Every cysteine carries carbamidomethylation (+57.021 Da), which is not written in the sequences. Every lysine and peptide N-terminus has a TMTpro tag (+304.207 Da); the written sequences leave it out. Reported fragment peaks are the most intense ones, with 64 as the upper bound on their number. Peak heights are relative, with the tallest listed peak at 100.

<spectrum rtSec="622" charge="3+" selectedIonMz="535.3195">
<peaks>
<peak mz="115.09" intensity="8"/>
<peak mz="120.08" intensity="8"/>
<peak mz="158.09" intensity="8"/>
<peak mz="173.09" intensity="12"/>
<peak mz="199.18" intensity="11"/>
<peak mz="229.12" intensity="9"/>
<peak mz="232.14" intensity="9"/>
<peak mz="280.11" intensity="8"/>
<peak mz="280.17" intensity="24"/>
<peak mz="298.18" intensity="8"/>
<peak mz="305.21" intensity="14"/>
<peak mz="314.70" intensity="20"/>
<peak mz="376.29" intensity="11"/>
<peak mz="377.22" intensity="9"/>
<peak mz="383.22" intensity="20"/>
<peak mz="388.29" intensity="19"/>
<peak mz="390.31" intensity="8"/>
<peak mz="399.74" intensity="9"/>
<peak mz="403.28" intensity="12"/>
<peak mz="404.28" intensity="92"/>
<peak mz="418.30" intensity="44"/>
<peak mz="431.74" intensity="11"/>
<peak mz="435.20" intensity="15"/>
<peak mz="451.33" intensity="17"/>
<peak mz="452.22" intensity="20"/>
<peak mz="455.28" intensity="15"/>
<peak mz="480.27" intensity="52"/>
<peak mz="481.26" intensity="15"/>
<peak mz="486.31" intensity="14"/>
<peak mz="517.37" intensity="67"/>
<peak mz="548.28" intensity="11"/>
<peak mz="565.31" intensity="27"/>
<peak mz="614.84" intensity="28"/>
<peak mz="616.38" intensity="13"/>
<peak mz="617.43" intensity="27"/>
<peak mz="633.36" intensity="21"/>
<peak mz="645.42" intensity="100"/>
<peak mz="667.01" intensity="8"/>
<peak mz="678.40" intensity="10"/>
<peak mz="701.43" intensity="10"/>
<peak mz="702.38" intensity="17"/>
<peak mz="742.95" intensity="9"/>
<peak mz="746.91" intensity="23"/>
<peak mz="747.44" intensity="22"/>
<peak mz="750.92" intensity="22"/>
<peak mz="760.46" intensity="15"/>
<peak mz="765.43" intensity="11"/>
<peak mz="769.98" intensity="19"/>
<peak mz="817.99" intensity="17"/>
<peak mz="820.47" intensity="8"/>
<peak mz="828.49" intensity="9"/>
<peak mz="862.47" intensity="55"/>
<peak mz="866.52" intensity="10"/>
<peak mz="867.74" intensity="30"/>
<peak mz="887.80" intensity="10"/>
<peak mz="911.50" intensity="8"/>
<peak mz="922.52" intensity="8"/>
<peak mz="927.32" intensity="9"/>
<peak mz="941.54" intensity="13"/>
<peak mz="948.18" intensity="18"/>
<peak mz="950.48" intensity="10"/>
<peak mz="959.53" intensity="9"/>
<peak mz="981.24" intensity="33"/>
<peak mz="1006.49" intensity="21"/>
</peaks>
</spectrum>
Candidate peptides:
1. VLQPPSILYGGR (confident, 99%)
PTMs: only the fixed ones | Chemical formula: C68[13C]7H123N17[15N]2O19 | Error: -3.2 ppm | Matched intensity: 49%
Peak annotations: y1-NH3 158.09, y2 232.14, int. PSI-H2O 280.17, int. PSI 298.18, whole tag 305.21, a1 376.29, y7++ 383.22, b1 404.28, y8++ 431.74, y4-NH3 435.20, y4 452.22, y9++ 480.27, b2 517.37, y5-NH3 548.28, y5 565.31, a3 617.43, b3 645.42, y6 678.40, y7 765.43, y8 862.47, y9-H2O 941.54, y9 959.53

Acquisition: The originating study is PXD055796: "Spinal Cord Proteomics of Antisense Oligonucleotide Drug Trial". Sample source (organism): Homo sapiens. Experimental condition: run type: fraction series; material: spinal cord tissue; extract: high-pH reversed-phase peptide fraction; fraction: 28. Enzyme used for proteolysis: trypsin. Tandem mass spectra were obtained on Orbitrap Astral by means of HCD fragmentation.